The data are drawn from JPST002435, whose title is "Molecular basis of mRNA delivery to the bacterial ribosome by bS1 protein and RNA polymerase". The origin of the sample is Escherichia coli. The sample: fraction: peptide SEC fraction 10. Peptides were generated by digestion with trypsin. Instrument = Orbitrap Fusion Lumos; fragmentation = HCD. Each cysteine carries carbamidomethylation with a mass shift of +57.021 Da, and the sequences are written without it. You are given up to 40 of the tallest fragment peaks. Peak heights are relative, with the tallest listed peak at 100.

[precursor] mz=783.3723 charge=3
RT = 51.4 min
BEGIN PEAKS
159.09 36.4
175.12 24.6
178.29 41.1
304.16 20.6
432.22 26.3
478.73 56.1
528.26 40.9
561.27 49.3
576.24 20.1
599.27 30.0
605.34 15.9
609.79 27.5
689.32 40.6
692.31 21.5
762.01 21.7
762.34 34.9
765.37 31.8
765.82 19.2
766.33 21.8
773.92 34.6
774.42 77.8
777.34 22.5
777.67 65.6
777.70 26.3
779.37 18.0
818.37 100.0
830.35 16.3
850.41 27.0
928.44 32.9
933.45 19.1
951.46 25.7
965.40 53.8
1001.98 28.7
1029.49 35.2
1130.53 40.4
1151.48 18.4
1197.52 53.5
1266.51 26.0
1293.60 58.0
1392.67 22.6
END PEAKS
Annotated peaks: 175.12 y1, 605.34 y5, 765.37 y6, 928.44 y7, 1029.49 y8, 1130.53 y9, 1293.60 y10, 1392.67 y11, 1001.98 y16++, 478.73 b8++, 528.26 b9++, 609.79 b10++, 777.70 precursor-NH3+++
Call: CGKPFTHQVYTTYCFSPVR
Confidence: very strong
Competing matches: n/a
Mods: only the fixed ones | Calculated mass: 2347.0878 Da | Mass error: +3.1 ppm | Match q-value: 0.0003 | From protein: Large ribosomal RNA subunit accumulation protein YceD (yceD, P0AB30) | Position in protein: 76-94 | Taxon: Escherichia coli | Neutral mass: 2347.095 Da | Residues the ladder does not order: C1-K3, P4-Q8, F15-V18
Probable co-eluting peptide: IGEVHDGAATMDWM[Oxidation]EQEQER, 3+, precursor 783.34. Ions: 304.16 y2, 432.22 y3, 561.27 y4, 689.32 y5, 779.37 b8, 818.37 y6, 850.41 b9, 951.46 b10, 965.40 y7, 1151.48 y8, 1197.52 b12, 1266.51 y9